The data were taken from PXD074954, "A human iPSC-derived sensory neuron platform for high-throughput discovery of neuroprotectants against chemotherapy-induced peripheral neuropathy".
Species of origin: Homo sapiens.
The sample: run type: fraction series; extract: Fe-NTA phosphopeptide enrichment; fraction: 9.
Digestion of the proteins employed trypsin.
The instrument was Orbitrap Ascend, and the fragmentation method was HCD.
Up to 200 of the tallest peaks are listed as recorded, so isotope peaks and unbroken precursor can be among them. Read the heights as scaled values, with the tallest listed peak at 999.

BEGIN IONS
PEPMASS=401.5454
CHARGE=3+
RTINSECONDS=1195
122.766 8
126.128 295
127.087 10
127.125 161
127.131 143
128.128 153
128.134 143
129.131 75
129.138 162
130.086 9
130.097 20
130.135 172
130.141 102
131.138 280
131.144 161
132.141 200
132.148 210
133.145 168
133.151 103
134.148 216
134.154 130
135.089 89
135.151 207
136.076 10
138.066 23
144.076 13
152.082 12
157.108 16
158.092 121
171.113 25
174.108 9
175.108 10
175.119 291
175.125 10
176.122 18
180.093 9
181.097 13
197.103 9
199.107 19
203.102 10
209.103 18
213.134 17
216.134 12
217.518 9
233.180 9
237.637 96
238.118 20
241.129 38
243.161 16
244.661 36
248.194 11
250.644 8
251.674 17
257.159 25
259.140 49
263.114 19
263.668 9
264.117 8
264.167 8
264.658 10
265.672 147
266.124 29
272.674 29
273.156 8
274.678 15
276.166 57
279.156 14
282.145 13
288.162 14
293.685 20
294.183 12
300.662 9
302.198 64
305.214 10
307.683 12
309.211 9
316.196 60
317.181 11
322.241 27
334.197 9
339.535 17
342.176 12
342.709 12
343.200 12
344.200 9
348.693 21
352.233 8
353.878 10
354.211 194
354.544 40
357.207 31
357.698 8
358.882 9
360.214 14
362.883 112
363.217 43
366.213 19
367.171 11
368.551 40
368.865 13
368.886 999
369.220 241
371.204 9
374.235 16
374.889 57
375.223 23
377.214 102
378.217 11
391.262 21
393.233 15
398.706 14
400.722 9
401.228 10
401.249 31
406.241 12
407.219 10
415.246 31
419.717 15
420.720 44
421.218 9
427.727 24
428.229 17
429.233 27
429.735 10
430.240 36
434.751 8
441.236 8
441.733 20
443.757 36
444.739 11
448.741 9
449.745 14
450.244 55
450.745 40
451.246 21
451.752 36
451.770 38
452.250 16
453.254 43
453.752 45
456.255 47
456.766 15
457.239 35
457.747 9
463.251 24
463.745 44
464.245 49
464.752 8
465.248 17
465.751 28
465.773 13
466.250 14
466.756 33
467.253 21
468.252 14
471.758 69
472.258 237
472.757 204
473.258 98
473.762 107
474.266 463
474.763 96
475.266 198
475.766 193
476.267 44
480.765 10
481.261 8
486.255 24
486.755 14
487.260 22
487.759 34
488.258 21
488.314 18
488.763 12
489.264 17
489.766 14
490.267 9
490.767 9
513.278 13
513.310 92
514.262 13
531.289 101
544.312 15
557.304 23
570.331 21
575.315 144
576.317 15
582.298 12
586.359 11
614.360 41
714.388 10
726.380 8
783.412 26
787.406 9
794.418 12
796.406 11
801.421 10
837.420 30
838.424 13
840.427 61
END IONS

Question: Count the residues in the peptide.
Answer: 7 amino acid residues.

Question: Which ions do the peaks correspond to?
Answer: y1 at 175.119, y2 at 276.166, y3 at 377.214, y4 at 474.266, y4 2+ at 237.637, y5 at 575.315, y5 2+ at 288.162, y6 2+ at 366.213, y1-H2O at 157.108, y1-NH3 at 158.092, y2-NH3 at 259.140, y4-H2O at 456.255, y4-NH3 at 457.239, y5-H2O at 557.304, y5-H2O 2+ at 279.156, y6-NH3 at 714.388, y6-H2O 2+ at 357.207, y6-NH3 2+ at 357.698, b2-H3PO4 2+ at 265.672, b3-H3PO4 2+ at 316.196, b5-H3PO4 2+ at 415.246, b6-H3PO4 2+ at 465.773, prec-H3PO4 3+ at 368.886, int(TP-CO) at 171.113, int(TT-CO) at 175.108, int(TP-H2O) at 181.097, int(TP) at 199.107, int(TT) at 203.102, intact tag at 305.214, reporter at 126.128, reporter at 127.125, reporter at 127.131, reporter at 128.128, reporter at 128.134, reporter at 129.131, reporter at 129.138, reporter at 130.135, reporter at 130.141, reporter at 131.138, reporter at 131.144, reporter at 132.141, reporter at 132.148, reporter at 133.145, reporter at 133.151, reporter at 134.148, reporter at 134.154, reporter at 135.151, y1 M+1 at 176.122, prec-H3PO4 3+ M+1 at 369.220, y3 M+1 at 378.217, y4 M+1 at 475.266, y4 M+2 at 476.267, y5 M+1 at 576.317

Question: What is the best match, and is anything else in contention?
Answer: (+304.21)-S(+79.97)RTPTTR - almost certain